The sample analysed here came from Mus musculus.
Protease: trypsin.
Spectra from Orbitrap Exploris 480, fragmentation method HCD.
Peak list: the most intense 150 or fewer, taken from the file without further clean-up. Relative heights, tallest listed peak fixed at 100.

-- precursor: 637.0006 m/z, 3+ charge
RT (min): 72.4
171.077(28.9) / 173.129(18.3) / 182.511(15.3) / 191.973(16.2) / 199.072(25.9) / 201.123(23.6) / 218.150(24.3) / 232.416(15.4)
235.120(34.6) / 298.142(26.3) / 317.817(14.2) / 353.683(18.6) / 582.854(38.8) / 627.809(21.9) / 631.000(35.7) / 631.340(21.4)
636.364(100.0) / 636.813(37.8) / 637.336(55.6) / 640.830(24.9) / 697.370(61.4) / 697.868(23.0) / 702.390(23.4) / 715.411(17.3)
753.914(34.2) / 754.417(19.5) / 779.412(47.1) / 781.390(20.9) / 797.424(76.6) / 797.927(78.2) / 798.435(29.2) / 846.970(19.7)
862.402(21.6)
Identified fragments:
218.150,y2+ +AK
640.830,y10++
697.370,y11++ +L
753.914,y12++ +L
797.424,y13++ +S
846.970,y14++ +V
201.123,y2-NH3+
199.072,b2-H2O+
298.142,b3-H2O+
631.000,p-H2O+++
631.340,p-H2O+++ iso1
697.868,y11++ iso1
754.417,y12++ iso1
797.927,y13++ iso1
798.435,y13++ iso2
First choice: ESVSLLEKEREDLYAK
Estimated confidence: 0.90
Lower-ranked matches: none found
Modifications: none
Elemental formula: C83H137N21O30
Error: -2.1 ppm
Share of listed intensity explained: 49%
Bond coverage: 6 of 15
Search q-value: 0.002
Source protein: Early endosome antigen 1 (Eea1, Q8BL66)
Residues: 537-552
Taxon: Mus musculus
Measured neutral mass: 1907.980 Da
Stretches of unproven order: E1-S2, E7-Y14, A15-K16